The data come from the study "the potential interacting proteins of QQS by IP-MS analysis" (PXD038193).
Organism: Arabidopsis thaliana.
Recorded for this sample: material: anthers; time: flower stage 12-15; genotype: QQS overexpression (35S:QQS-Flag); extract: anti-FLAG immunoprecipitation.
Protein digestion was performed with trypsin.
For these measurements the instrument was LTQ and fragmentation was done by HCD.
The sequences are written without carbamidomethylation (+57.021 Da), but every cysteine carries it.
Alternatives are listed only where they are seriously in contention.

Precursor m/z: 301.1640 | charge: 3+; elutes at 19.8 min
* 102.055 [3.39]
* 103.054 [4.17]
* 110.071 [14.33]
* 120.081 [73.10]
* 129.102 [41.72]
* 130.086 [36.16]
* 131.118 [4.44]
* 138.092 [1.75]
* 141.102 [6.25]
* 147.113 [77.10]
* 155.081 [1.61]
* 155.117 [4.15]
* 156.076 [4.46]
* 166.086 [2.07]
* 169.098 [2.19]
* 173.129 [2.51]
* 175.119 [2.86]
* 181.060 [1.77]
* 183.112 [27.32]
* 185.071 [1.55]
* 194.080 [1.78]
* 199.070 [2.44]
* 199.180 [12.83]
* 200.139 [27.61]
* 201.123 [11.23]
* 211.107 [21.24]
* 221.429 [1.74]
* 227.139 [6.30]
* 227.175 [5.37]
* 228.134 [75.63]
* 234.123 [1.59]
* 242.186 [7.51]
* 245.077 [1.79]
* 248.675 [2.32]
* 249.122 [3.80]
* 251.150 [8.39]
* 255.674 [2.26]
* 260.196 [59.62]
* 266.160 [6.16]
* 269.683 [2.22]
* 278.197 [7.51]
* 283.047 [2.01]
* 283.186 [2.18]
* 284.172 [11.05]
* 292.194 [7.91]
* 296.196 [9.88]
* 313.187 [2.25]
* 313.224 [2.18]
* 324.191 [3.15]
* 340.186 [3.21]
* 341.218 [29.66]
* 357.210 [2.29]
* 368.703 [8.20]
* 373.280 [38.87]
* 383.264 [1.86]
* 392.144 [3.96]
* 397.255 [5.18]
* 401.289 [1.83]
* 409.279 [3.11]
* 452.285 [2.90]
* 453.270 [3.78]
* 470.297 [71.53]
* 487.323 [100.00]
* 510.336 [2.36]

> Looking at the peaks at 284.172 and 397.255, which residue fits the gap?
The distance between the peaks is 113.083, which fits the residue mass of leucine or isoleucine (L/I), 113.084.

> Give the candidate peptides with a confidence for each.
FEDLLHK, 99%

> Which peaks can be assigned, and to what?
147.11 = y_1; 284.17 = y_2; 397.26 = y_3; 510.34 = y_4; 255.67 = y_4(2+); 313.19 = y_5(2+); 392.14 = b_3; 129.10 = y_1-H2O; 130.09 = y_1-NH3; 266.16 = y_2-H2O; 368.70 = y_6-H2O(2+); 249.12 = a_2; 102.06 = immonium E; 110.07 = immonium H; 120.08 = immonium F

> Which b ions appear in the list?
b3.